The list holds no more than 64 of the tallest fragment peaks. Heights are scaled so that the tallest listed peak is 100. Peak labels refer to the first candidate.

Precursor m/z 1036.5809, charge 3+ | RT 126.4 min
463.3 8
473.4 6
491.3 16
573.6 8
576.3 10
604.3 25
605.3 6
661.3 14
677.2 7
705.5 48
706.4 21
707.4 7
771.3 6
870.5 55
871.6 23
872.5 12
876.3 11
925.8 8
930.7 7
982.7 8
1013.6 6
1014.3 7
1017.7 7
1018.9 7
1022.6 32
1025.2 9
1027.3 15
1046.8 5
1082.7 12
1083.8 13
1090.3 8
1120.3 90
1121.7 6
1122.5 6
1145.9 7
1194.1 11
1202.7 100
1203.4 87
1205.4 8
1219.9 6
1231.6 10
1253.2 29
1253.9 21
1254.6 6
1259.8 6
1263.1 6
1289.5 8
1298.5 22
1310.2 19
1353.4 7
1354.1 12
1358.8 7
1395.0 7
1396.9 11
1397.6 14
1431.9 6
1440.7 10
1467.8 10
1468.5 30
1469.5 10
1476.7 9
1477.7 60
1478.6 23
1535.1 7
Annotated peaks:
mz,ion
870.5,y(8)
1082.7,y(10)
925.8,y(18)^2
491.3,b(3)
604.3,b(4)
705.5,b(5)
1013.6,b(19)^2
1467.8,b(28)^2
463.3,a(3)
876.3,y(17)^2 or b(17)-18^2
605.3,b(4)+i
706.4,b(5)+i
871.6,y(8)+i
Matches: {"(tmt)-SSSLTPQSGAIVGGLLATRPDVVSAPIER": "90%"}
Theoretical neutral mass: 3106.7189 Da; Error: +0.6 ppm; Share of listed intensity explained: 23%; Bonds covered: 7 of 28; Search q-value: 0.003; Source protein: Ubiquitinconjugating enzyme subfamily protein (PAPYR_6789, A0ABQ8UK41); Position in protein: 1089-1117; Protein's organism: Paratrimastix pyriformis; Precursor neutral mass: 3106.721 Da; Order not shown by the fragments: S1-S3, P6-I11, V12-R19, P20-D21, V22-E28

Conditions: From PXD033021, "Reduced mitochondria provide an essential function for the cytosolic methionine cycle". The sample was obtained from Paratrimastix pyriformis. Conditions of this sample: material: cells; tmt channels: differential centrifugation subcellular fractions (LOPIT). Protease: trypsin. Setup: Orbitrap Fusion, CID. Fragment masses are of low resolution, good to about 0.5 m/z.